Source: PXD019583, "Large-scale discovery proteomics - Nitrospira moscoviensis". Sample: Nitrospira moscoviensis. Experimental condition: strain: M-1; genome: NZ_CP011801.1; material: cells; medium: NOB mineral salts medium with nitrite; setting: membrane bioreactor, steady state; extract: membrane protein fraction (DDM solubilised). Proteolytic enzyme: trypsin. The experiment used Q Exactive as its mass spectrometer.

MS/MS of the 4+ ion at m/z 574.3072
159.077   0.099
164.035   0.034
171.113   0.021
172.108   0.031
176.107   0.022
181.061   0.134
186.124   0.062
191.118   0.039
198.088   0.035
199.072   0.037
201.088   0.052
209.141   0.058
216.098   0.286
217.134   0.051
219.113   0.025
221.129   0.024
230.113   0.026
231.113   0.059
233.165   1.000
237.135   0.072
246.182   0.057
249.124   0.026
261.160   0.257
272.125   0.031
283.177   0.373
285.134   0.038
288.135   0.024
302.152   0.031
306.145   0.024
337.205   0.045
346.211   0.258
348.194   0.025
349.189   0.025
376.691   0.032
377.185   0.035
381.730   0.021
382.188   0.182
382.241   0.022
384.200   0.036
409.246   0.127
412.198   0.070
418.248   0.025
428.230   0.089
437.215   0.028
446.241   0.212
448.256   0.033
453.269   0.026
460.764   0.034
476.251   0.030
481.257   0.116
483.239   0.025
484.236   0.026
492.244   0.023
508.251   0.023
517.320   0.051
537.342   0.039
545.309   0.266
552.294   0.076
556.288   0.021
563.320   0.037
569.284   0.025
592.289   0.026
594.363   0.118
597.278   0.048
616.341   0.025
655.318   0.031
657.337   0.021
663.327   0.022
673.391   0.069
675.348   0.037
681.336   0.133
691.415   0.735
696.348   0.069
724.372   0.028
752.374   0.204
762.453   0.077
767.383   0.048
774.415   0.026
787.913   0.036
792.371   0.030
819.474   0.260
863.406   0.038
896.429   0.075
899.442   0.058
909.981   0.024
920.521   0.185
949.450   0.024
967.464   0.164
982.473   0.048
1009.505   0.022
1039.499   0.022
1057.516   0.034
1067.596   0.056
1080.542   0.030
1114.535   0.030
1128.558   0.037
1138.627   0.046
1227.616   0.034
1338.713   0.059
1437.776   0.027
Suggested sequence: FLSQPFHVAEAFTGAPGKYVK (secure)
Elemental formula: C110H160N26O28
Precursor mass error: +4.4 ppm
Bonds covered: 15 of 20
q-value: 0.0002
Protein match: ATP synthase subunit beta (atpD, A0A0K2G7Z8)
Protein's organism: Nitrospira moscoviensis
Annotated peaks: y2 = 246.18, y3 = 409.25, y4 = 537.34, y5 = 594.36, y6 = 691.42, y6^2+ = 346.21, y7 = 762.45, y7^2+ = 381.73, y8 = 819.47, y9 = 920.52, y9^2+ = 460.76, y10 = 1067.60, y11 = 1138.63, y13 = 1338.71, y14 = 1437.78, y17^2+ = 909.98, b2 = 261.16, b3 = 348.19, b4 = 476.25, b11 = 1227.62, a2 = 233.17, a4 = 448.26, internal TG = 159.08, internal VA = 171.11, internal GK = 186.12, internal AF-CO = 191.12, internal SQ-H2O = 198.09, internal AE = 201.09, internal HV-CO = 209.14, internal SQ = 216.10, internal AF = 219.11, internal FT-CO = 221.13, internal TGA = 230.11, internal FT-H2O = 231.11, internal HV = 237.14, internal FT = 249.12, internal AEA = 272.13, internal PGK = 283.18, internal FH = 285.13, internal FTG-H2O = 288.14, internal FTG = 306.15, internal GKY = 349.19, internal AFTG = 377.19, internal PFH = 382.19, internal HVAE = 437.22, internal PGKY = 446.24, internal PFHV = 481.26, internal PGKYV = 545.31, internal PFHVA = 552.29, internal PFHVAE = 681.34